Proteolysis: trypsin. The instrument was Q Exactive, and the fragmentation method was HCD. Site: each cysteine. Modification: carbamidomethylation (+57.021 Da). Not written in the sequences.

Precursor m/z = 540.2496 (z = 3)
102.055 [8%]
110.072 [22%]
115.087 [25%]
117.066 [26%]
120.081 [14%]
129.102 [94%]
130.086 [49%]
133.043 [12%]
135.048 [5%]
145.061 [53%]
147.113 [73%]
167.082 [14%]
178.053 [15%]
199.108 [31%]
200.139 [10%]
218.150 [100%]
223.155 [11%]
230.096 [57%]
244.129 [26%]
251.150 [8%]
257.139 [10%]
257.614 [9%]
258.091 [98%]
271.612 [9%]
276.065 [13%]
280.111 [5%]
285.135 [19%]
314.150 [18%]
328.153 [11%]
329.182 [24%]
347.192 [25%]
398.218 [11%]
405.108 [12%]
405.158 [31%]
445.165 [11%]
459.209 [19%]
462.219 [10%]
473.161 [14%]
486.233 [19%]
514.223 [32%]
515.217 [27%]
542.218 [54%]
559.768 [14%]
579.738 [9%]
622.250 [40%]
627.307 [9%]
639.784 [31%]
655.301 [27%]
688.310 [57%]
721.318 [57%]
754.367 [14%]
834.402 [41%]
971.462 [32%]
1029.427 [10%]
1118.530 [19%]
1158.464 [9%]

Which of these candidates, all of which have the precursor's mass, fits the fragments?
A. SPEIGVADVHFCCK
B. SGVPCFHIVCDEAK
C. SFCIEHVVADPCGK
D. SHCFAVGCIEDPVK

Option: B; peptide: SGVPCFHIVCDEAK.

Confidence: firm, 99%
Fragment ions:
147.113: y1 +K
218.150: y2 +A
347.192: y3 +E
462.219: y4 +D
622.250: y5 +C
721.318: y6 +V
834.402: y7 +I
971.462: y8 +H
486.233: y8²⁺
1118.530: y9 +F
559.768: y9²⁺
639.784: y10²⁺ +C
688.310: y11²⁺ +P
459.209: y11³⁺
145.061: b2 +SG
244.129: b3 +V
129.102: y1-H2O
130.086: y1-NH3
200.139: y2-H2O
329.182: y3-H2O
117.066: a2
223.155: internal HI-CO
230.096: internal PC-CO
251.150: internal HI
257.139: internal FH-CO
258.091: internal PC
276.065: internal CD
285.135: internal FH
398.218: internal FHI
405.108: internal CDE
405.158: internal PCF
445.165: internal CFH
542.218: internal PCFH
655.301: internal PCFHI
754.367: internal PCFHIV
102.055: immonium E
110.072: immonium H
120.081: immonium F
133.043: immonium C(cam)